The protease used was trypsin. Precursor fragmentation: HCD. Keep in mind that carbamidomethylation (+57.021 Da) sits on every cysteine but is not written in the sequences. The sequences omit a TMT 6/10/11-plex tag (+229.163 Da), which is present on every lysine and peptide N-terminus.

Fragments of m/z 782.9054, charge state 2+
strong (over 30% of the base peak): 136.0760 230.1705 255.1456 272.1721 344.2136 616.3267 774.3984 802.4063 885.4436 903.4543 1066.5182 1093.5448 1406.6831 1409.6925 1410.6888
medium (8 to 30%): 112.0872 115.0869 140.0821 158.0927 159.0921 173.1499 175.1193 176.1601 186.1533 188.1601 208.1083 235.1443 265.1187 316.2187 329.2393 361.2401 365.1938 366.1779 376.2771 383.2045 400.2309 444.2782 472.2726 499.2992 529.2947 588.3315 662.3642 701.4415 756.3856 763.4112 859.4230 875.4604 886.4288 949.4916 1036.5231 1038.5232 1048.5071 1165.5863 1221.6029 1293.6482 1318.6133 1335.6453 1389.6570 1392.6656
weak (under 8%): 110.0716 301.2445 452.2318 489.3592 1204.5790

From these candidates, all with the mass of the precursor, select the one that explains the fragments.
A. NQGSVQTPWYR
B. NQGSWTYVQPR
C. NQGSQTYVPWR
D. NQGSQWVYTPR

B, namely NQGSWTYVQPR.

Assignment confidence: 0.99
Annotation: 112.0872 = imm. R-NH3 | 136.0760 = imm. Y | 158.0927 = y1-NH3 | 159.0921 = imm. W | 175.1193 = y1 | 230.1705 = tag ion | 255.1456 = y2-NH3 | 265.1187 = TY internal | 272.1721 = y2 | 316.2187 = a1 | 344.2136 = b1 | 383.2045 = y3-NH3 | 400.2309 = y3 | 444.2782 = a2 | 472.2726 = b2 | 499.2992 = y4 | 529.2947 = b3 | 588.3315 = a4 | 616.3267 = b4 | 662.3642 = y5 | 763.4112 = y6 | 774.3984 = parent-NH3^2+ | 802.4063 = b5 | 875.4604 = a6 | 885.4436 = b6-H2O | 886.4288 = b6-NH3 | 903.4543 = b6 | 949.4916 = y7 | 1036.5231 = y8 | 1038.5232 = a7 | 1048.5071 = b7-H2O | 1066.5182 = b7 | 1093.5448 = y9 | 1165.5863 = b8 | 1204.5790 = y10-NH3 | 1221.6029 = y10 | 1293.6482 = b9